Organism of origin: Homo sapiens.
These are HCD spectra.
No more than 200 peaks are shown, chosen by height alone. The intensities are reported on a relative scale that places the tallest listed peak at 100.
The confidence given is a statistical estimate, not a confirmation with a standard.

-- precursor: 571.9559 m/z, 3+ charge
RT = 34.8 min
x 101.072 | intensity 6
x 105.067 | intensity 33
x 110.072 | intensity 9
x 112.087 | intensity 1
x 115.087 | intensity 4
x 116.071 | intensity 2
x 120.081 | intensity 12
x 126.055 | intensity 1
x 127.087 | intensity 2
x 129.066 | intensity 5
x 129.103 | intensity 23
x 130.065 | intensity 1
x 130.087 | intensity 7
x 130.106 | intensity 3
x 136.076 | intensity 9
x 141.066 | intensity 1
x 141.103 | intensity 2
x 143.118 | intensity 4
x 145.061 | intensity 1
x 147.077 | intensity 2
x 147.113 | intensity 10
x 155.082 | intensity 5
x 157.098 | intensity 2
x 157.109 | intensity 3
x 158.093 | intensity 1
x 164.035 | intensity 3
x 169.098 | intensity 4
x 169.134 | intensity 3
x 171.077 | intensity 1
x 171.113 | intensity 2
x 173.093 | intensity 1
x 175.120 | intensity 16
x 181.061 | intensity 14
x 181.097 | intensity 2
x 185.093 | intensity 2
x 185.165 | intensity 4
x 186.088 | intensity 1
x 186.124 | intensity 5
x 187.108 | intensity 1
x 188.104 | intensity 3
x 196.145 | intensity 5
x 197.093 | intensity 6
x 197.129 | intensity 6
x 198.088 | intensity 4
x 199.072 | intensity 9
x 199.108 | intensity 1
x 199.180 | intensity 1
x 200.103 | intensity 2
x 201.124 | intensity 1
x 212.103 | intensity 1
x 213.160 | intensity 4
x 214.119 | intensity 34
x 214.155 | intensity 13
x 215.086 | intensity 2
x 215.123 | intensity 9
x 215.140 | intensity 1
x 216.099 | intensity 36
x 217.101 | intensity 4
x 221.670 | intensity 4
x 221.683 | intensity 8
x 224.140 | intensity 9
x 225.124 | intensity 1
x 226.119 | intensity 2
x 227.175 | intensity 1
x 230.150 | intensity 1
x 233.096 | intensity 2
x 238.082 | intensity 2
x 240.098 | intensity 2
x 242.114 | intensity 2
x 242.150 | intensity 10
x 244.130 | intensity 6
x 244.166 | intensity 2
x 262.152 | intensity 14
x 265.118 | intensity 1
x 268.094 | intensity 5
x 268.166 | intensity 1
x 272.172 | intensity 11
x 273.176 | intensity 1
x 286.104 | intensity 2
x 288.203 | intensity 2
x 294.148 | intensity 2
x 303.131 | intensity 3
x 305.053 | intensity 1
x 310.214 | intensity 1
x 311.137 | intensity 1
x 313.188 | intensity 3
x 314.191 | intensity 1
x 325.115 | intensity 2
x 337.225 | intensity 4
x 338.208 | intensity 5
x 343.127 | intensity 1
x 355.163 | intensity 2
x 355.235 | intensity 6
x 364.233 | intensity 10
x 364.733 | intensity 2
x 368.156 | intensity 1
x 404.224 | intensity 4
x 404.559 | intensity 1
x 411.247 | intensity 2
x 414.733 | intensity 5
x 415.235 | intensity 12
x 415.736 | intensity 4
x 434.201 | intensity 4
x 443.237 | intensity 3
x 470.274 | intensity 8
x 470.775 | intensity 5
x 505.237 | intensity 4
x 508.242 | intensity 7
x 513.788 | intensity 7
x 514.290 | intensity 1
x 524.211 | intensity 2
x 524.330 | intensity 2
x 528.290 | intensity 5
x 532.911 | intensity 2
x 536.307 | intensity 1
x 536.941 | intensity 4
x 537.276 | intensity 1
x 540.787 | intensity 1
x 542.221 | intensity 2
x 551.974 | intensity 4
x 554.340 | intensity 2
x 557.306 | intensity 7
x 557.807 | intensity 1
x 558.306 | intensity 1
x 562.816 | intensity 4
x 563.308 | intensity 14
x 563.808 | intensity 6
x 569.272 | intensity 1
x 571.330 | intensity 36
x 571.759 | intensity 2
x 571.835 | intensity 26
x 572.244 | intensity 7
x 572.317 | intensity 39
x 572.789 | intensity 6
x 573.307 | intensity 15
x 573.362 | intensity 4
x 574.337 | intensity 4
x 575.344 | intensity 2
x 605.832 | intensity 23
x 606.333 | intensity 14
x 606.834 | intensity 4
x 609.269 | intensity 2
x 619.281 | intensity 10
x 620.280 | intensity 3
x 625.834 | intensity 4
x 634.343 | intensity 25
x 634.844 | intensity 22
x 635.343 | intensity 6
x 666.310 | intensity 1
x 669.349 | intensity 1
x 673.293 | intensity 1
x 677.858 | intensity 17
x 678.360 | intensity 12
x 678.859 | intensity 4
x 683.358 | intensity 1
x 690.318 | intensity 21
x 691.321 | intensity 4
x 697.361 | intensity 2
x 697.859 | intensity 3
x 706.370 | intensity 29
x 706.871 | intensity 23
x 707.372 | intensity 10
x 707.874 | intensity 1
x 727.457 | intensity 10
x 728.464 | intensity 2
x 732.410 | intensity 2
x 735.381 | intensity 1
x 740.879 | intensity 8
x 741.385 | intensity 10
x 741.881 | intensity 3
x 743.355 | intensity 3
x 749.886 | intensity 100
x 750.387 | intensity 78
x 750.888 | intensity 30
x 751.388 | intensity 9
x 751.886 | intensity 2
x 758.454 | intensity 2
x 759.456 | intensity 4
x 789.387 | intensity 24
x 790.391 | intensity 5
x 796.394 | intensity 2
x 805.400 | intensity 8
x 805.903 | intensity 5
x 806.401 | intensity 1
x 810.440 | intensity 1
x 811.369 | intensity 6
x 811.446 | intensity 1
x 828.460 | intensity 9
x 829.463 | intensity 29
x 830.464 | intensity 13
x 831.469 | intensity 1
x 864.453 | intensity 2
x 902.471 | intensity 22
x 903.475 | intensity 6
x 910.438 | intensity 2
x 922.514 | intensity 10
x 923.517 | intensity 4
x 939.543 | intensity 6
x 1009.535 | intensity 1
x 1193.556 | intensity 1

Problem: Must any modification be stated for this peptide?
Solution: No, none to report.

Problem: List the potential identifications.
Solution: SQSGSGPSSPDSVLRPR
Estimated confidence: secure

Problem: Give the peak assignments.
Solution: 175.120 y1, 272.172 y2, 727.457 y6, 364.233 y6^2+, 939.543 y8, 470.274 y8^2+, 513.788 y9^2+, 557.306 y10^2+, 605.832 y11^2+, 634.343 y12^2+, 677.858 y13^2+, 706.370 y14^2+, 749.886 y15^2+, 216.099 b2, 303.131 b3, 157.109 y1-H2O, 158.093 y1-NH3, 411.247 y3-NH3, 524.330 y4-NH3, 922.514 y8-NH3, 625.834 y12-NH3^2+, 669.349 y13-NH3^2+, 697.361 y14-H2O^2+, 697.859 y14-NH3^2+, 740.879 y15-H2O^2+, 805.400 y16-NH3^2+, 198.088 b2-H2O, 199.072 b2-NH3, 286.104 b3-NH3, 343.127 b4-NH3, 188.104 a2, 127.087 internal GP-CO, 145.061 internal SG, 155.082 internal GP, 157.098 internal PS-CO, 169.098 internal SV-H2O, 185.093 internal PS, 185.165 internal VL-CO, 187.108 internal SV, 213.160 internal VL, 242.114 internal SGP, 101.072 Imm-Q, 112.087 Imm-R-NH3, 217.101 b2 isotope, 273.176 y2 isotope, 364.733 y6^2+ isotope, 470.775 y8^2+ isotope, 514.290 y9^2+ isotope, 557.807 y10^2+ isotope, 558.306 y10^2+ 2nd isotope, 606.333 y11^2+ isotope, 606.834 y11^2+ 2nd isotope, 634.844 y12^2+ isotope, 635.343 y12^2+ 2nd isotope, 678.360 y13^2+ isotope, 678.859 y13^2+ 2nd isotope, 706.871 y14^2+ isotope, 707.372 y14^2+ 2nd isotope, 707.874 y14^2+ 3rd isotope, 728.464 y6 isotope, 741.385 y15-H2O^2+ isotope, 741.881 y15-H2O^2+ 2nd isotope, 750.387 y15^2+ isotope, 750.888 y15^2+ 2nd isotope, 751.388 y15^2+ 3rd isotope, 805.903 y16-NH3^2+ isotope, 806.401 y16-NH3^2+ 2nd isotope, 923.517 y8-NH3 isotope